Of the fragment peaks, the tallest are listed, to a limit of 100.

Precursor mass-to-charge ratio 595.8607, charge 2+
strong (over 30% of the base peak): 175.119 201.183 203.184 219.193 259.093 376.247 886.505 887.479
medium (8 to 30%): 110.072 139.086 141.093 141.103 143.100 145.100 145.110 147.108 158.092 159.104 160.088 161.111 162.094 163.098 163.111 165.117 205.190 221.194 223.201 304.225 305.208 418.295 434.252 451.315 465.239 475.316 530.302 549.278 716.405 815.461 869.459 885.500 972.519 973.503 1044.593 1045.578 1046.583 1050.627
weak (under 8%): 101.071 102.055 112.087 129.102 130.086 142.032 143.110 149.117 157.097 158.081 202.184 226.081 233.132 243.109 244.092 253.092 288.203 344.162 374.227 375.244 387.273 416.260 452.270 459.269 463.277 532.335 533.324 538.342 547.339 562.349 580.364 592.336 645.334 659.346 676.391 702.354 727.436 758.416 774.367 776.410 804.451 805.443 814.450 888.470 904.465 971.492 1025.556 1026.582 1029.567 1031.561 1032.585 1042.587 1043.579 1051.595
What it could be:
1. (itraq8)-AVSNQIVR	90%
PTMs: an iTRAQ 8-plex tag on the N-terminus | Molecular formula: C44[13C]7H91N16[15N]O15 | Monoisotopic mass: 1189.7086 Da | Mass error: -1.4 ppm | Backbone bonds with an ion: 6 of 7 | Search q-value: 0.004 | Source protein: Eosinophil peroxidase (EPX, P11678) | Precursor neutral mass: 1189.707 Da
Ion assignments: y(1)+ = 175.119 | b(1)+ = 376.247 | y(7)+ = 815.461 | y(6)+ = 716.405 | b(2)+ = 475.316 | y(1)-NH3+ = 158.092 | b(5)+ = 804.451 | immonium Q = 101.071 | immonium R-NH3 = 112.087 | b(3)+ = 562.349 | y(3)+ = 387.273 | b(4)+ = 676.391

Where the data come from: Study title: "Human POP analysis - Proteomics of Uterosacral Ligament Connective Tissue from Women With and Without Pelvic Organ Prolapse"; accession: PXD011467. Biological source: Homo sapiens. The sample: material: uterosacral ligament connective tissue. For digestion, trypsin was used. MS instrument: Q Exactive.